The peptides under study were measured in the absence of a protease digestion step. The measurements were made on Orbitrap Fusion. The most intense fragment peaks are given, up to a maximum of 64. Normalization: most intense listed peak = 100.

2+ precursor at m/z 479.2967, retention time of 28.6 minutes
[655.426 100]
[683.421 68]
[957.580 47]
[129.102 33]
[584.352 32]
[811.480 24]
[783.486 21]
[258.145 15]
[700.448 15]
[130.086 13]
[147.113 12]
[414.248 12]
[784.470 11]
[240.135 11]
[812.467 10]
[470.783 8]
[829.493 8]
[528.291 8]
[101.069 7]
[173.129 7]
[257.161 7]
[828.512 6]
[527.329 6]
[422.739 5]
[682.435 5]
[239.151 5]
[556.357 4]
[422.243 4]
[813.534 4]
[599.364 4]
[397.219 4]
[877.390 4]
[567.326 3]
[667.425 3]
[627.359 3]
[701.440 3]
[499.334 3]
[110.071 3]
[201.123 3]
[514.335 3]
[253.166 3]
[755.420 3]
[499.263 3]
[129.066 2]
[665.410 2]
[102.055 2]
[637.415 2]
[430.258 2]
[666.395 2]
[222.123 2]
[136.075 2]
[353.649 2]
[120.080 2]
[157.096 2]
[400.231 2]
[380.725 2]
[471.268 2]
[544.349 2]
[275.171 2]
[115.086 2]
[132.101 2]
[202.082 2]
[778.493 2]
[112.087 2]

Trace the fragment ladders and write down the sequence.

The uncharged mass of the precursor at m/z 479.2967 (2+) is 956.579 Da.

Starting from water plus a proton (19.018), the y series reads from the C-terminus:
y1 147.113: +128.095 = K
y? 544.349: +397.236 = a stretch that the mass alone does not identify
y? 700.448: +156.099 = R
y? 829.493: +129.045 = E
From the end of the y ladder to the whole peptide (MH+): 128.09 = K

b fragments, read from the N-terminus, starting with one proton (1.007):
b2 258.145: +257.138 = a gap consistent with E + K, or R + T
b3 414.248: +156.103 = R
b4 471.268: +57.020 = G
b5 528.291: +57.023 = G
b6 627.359: +99.068 = V
b8 811.480: +184.121 = a gap consistent with A + L/I
Step from the last b ion to MH+ less water: 128.10 = K

These singly charged ions give only part of the sequence: KERGGV[184.121]K.

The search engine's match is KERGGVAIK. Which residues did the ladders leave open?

184.121: AI, 184.121 by calculation
The whole peptide comes to 956.577 Da, against 956.579 measured.

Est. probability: 95%
Alternative assignments: KERGLKNI [5%]
Ions assigned (first sequence): 102.06 [immonium E], 112.09 [immonium R-NH3], 129.10 [y1-H2O], 130.09 [y1-NH3], 147.11 [y1], 240.14 [b2-H2O], 258.15 [b2], 397.22 [b3-NH3], 414.25 [b3], 470.78 [precursor-NH3++], 471.27 [b4], 528.29 [b5], 544.35 [y6], 599.36 [a6], 627.36 [b6], 683.42 [y7-NH3], 700.45 [y7], 783.49 [a8], 811.48 [b8], 812.47 [y8-NH3], 829.49 [y8], 957.58 [precursor]